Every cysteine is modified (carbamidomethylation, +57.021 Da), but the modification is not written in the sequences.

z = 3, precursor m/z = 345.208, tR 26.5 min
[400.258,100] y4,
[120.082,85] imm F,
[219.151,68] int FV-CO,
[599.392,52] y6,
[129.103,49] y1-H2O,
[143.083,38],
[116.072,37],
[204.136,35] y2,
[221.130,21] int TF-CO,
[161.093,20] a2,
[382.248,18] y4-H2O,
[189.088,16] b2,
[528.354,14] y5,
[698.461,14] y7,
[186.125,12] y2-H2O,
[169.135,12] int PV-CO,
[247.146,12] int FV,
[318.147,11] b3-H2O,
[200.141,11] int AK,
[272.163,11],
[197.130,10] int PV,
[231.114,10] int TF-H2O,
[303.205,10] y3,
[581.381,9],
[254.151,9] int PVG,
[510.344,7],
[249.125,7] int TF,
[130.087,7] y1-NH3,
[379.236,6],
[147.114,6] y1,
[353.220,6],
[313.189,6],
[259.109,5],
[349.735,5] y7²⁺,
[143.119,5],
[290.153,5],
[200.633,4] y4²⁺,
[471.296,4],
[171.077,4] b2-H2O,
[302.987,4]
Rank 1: STFVAKPVGK
Probability: 0.99
Modified residues: none; Explained intensity: 81%; Bond coverage: 8 of 9; Protein match: Acetyl-coenzyme A thioesterase (ACOT12, Q8WYK0); Location: 109-118; Organism: Homo sapiens

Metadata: Sample: Homo sapiens. The fragments were produced by HCD.